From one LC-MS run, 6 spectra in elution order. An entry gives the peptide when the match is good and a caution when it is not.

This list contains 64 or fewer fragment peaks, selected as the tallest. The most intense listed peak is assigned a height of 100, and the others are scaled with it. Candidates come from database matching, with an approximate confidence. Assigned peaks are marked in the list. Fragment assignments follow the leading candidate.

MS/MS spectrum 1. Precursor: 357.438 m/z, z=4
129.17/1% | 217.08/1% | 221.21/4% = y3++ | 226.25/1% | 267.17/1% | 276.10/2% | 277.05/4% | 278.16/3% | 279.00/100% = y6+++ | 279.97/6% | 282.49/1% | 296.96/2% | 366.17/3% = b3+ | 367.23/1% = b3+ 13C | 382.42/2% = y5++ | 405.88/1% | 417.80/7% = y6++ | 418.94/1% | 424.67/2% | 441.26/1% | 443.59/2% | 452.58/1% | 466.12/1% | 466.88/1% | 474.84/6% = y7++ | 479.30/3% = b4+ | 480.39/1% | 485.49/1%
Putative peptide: HEVLNAK(+57.02)HHER
Certainty: toss-up, 50%
Could also be: HEVLNAKH(+57.02)HER, long shot, 20%; none of these, long shot, 30%

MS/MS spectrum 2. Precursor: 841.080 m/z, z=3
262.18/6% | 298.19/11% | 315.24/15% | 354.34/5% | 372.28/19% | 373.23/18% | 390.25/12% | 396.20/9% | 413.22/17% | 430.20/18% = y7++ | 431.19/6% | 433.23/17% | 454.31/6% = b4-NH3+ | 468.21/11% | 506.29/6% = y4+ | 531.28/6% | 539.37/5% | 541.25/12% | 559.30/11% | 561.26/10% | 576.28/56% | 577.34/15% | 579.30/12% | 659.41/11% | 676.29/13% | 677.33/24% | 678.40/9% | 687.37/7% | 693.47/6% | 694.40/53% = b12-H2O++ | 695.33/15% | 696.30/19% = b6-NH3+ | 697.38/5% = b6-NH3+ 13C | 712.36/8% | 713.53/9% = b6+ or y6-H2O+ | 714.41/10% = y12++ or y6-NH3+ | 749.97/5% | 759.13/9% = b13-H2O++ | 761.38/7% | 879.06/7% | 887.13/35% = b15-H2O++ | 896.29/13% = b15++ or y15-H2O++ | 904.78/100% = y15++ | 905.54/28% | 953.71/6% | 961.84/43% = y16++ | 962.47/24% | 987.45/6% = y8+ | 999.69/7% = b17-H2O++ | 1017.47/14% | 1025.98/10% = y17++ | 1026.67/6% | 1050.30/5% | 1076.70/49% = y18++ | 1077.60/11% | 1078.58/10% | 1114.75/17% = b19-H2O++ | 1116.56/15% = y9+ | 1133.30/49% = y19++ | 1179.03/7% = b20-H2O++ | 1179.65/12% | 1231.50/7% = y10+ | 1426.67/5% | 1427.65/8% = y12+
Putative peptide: QQITQNPQRPVN(+0.98)EQQPQTEEK
Certainty: likely, 80%
Could also be: QQITQNPQ(+0.98)RPVNEQQPQTEEK, long shot, 5%; QQITQN(+0.98)PQRPVNEQQPQTEEK, long shot, 5%
Source protein: Sec-independent protein translocase protein TatA (tatA, Q6MK41); Protein's organism: Bdellovibrio bacteriovorus

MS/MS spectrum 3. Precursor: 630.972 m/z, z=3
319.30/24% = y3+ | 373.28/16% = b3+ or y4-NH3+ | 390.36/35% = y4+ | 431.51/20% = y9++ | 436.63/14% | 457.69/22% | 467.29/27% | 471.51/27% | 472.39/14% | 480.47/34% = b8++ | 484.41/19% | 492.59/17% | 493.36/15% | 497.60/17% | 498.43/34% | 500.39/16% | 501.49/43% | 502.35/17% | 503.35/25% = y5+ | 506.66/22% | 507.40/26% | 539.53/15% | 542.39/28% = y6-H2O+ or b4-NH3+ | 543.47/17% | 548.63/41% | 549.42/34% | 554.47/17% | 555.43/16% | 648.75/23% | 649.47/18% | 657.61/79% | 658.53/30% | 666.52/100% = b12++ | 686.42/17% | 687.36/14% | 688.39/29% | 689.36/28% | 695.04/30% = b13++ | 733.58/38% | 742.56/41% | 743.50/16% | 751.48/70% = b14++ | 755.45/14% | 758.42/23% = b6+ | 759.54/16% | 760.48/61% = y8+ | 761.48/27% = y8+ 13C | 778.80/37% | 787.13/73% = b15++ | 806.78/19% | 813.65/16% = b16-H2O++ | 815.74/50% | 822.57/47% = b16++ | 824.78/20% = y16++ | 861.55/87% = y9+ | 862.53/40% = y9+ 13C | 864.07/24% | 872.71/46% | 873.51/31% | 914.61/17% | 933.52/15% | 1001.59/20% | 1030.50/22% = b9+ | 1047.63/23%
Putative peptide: DQEK(+58.01)QANSATEAGLAATK
Certainty: likely, 65%
Could also be: none of these, long shot, 35%

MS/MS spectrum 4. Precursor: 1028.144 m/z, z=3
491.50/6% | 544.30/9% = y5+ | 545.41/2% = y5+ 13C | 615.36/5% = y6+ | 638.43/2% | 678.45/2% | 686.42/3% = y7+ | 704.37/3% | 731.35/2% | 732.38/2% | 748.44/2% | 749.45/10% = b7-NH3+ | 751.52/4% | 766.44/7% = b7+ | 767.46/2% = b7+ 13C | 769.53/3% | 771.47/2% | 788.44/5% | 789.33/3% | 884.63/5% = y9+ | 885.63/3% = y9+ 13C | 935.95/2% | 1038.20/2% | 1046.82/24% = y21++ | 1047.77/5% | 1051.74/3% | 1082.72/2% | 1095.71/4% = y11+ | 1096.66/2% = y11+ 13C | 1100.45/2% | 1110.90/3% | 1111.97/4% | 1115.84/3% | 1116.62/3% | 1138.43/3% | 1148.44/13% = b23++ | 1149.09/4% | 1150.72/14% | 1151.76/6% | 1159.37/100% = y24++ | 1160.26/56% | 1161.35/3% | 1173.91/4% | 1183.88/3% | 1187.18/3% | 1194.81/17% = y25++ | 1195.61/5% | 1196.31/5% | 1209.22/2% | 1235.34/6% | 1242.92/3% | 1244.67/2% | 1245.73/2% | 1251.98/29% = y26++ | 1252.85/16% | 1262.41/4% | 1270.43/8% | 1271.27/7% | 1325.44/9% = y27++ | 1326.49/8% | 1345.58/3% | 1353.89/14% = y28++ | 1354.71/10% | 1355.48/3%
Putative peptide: YNVGFNAPGAPEAGATNGYNNPPTAAPGNTR plus a sodium ion in place of a proton (+21.982 Da), site not determined
Certainty: toss-up, 40%
Could also be: none of these, toss-up, 60%

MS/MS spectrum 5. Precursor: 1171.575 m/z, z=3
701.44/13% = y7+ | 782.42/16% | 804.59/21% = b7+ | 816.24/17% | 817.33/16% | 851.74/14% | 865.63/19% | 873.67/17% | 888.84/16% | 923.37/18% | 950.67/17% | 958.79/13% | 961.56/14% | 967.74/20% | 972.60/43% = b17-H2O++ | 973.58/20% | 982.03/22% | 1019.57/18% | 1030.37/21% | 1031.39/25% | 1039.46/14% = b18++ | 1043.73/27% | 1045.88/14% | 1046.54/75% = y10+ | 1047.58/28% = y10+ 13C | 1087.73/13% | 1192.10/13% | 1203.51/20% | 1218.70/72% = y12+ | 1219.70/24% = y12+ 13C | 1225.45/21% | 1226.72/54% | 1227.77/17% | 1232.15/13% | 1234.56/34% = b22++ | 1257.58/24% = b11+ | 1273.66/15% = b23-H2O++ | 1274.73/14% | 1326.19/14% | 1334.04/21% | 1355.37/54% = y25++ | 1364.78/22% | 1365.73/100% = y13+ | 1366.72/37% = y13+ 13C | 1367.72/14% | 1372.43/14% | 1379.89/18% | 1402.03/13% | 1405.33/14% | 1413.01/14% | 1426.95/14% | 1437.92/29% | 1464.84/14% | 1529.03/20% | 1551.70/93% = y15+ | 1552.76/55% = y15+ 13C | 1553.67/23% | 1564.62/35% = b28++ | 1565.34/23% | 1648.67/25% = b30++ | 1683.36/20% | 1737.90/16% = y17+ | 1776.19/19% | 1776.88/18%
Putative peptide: VDPELHIPENIEEM(+15.99)LSVN(+0.98)AFATPTFDAEPAAK
Certainty: toss-up, 55%
Could also be: VDPELHIPENIEEM(+15.99)LSVNAFATPTFDAEPAAK picked at isotope +1, long shot, 15%; VDPELHIPEN(+0.98)IEEM(+15.99)LSVNAFATPTFDAEPAAK, long shot, 5%; none of these, long shot, 25%

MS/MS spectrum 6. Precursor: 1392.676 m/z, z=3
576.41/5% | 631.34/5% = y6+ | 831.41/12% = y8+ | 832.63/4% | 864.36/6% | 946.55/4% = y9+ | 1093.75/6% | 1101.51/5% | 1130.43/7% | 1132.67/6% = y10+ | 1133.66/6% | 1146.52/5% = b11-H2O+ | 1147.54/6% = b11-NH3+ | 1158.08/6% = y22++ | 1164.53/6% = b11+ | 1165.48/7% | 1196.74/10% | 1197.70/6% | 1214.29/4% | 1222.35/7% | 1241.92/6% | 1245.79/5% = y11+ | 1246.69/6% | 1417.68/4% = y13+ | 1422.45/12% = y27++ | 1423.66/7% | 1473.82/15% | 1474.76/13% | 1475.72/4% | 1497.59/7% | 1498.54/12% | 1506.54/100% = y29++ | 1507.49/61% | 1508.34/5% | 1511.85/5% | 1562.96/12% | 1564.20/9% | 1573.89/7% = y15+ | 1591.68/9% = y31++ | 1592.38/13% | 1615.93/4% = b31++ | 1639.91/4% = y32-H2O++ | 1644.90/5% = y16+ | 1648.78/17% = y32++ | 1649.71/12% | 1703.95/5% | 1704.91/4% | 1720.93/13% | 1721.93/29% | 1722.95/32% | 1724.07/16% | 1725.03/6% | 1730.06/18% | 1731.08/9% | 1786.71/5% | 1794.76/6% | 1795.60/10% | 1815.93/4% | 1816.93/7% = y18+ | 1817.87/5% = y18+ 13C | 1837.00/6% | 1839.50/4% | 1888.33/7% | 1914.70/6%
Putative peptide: ANDTGEEYNGLPALATDENRLDATAVGGN(+0.98)IWDSLEQGLGK
Certainty: likely, 80%
Could also be: none of these, long shot, 20%

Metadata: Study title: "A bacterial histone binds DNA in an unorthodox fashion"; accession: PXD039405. Sample details: organism: Bdellovibrio bacteriovorus; material: cells; extract: sucrose gradient top fraction (soluble cytosolic proteins); method: LTQ Orbitrap Velos, CID, 120 min stepped gradient. For digestion, trypsin was used. MS/MS fragmentation: CID. Fragment tolerance: 0.5 m/z.